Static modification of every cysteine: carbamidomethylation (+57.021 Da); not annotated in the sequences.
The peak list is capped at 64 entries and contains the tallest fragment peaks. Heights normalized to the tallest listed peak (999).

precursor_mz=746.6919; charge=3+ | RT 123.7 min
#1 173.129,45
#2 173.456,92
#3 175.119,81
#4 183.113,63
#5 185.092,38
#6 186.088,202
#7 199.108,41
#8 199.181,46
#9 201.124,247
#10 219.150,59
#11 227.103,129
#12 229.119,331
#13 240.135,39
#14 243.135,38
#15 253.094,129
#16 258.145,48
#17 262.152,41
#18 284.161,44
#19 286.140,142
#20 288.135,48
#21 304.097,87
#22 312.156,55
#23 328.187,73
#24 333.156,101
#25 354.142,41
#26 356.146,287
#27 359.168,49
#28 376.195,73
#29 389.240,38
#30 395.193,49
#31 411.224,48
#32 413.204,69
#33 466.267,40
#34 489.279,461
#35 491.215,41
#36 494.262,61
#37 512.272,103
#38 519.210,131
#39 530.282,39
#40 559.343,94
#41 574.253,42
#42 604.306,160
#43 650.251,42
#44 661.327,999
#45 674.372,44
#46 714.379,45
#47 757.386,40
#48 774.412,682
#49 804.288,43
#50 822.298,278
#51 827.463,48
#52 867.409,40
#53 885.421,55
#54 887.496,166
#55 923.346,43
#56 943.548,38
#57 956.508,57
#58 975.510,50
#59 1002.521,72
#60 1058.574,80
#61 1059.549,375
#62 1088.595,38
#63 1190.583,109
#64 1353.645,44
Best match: VEVTTPEEYMGDIIGDLNSR
ID confidence: 99%
Next best: n/a
Calculated mass: 2237.0522 Da | Cleavages seen: 15 of 19 | From protein: Elongation factor G (fusA, Q8R602) | Taxon: Fusobacterium nucleatum | Precursor neutral mass: 2237.054 Da
Fragment assignments:
  175.119 y1
  199.108 TP internal
  201.124 a2
  227.103 PE internal
  229.119 b2
  262.152 y2
  286.140 GDI internal
  304.097 MGD internal
  328.187 b3
  356.146 PEE internal
  359.168 y3-NH3
  376.195 y3
  411.224 b4-H2O
  489.279 y4
  512.272 b5-H2O
  519.210 PEEY internal
  530.282 b5
  604.306 y5
  650.251 PEEYM internal
  661.327 y6
  757.386 y7-NH3
  774.412 y7
  867.409 b8-H2O
  885.421 b8
  887.496 y8
  1002.521 y9
  1059.549 y10
  1190.583 y11
  1353.645 y12
Apparently also in the isolation window: ANFVDGLVDGLLEK, charge 2, m/z 745.40; its peaks: b2 186.088, b3 333.156, y3 389.240, y5 559.343, y6 674.372, y9 943.548, y10 1058.574

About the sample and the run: Organism(s): Fusobacterium nucleatum subsp. nucleatum ATCC 23726. Experimental condition: strain: ATCC 23726; material: cells; genome: NZ_CP028109.1. Enzyme used for proteolysis: trypsin. Acquisition details: instrument Orbitrap Fusion, fragmentation HCD.